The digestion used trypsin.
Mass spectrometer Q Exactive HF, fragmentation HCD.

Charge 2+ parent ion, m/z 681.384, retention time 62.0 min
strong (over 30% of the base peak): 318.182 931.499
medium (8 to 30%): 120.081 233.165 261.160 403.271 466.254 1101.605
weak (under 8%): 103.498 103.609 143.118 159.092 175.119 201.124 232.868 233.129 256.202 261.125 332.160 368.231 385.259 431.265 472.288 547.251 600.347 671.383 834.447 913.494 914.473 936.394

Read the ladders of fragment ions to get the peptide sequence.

For the precursor at m/z 681.384 in charge state 2+, the neutral mass is 1360.753 Da.

y series (read from the C-terminus; start 19.018, water plus a proton):
y1 175.119: +156.101 = R
y3 385.259: +210.140 = a gap consistent with L/I + P
y4 472.288: +87.029 = S
y5 600.347: +128.059 = Q
y6 671.383: +71.036 = A
y7 834.447: +163.064 = Y
y8 931.499: +97.052 = P
y10 1101.605: +170.106 = a gap consistent with A + V, or G + L/I
From the last y ion to the intact peptide (MH+): 260.16 = a gap consistent with F + L/I

b ladder as read from the N-terminus, with a proton (1.007) as the base:
b2 261.160: +260.153 = a gap consistent with F + L/I
b3 318.182: +57.022 = G
b4 431.265: +113.083 = L/I

The steps fix {260.153}GLPYAQS{210.140}R, where a mass stands for residues that they leave open. L stands for leucine or isoleucine, which have the same mass.

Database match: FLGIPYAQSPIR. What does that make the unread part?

Gap 260.153 -> FL (260.152)
Gap 210.140 -> PI (210.137)
Calculated mass 1360.750 Da; observed 1360.753 Da.

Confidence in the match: almost certain, 99%
Assigned peaks:
mz,ion
120.081,F immonium
175.119,y1
233.129,int. PY-CO
233.165,a2
261.125,int. PY
261.160,b2
318.182,b3
332.160,int. PYA
368.231,y3-NH3
385.259,y3
403.271,a4
431.265,b4
466.254,y8^2
472.288,y4
547.251,int. PYAQS
600.347,y5
671.383,y6
834.447,y7
913.494,y8-H2O
914.473,y8-NH3
931.499,y8
1101.605,y10